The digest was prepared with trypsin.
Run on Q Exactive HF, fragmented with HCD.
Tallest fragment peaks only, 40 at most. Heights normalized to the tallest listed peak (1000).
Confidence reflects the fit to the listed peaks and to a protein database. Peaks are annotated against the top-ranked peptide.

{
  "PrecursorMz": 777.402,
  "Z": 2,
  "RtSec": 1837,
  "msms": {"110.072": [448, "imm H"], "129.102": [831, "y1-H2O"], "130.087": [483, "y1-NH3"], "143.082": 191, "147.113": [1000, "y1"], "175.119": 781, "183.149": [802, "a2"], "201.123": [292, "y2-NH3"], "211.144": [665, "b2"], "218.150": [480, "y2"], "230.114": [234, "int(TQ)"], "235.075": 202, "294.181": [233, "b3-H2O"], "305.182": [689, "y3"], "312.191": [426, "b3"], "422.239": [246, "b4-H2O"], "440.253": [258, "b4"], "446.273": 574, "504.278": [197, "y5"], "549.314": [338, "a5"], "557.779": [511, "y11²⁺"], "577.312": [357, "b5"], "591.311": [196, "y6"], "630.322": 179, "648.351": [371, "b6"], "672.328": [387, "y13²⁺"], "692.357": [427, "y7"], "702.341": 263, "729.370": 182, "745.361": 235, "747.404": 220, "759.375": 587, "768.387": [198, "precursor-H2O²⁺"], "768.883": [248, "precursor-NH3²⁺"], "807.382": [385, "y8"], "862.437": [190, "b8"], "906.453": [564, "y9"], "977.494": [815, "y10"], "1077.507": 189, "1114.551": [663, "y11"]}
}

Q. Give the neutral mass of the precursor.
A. Using (m/z − 1.00728) × 2, the mass is 1552.789 Da.

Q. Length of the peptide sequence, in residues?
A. 15 residues.

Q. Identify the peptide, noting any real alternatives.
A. PLTQHAVDTSAQSAK
Reliability: 0.99

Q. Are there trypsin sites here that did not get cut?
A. No missed sites.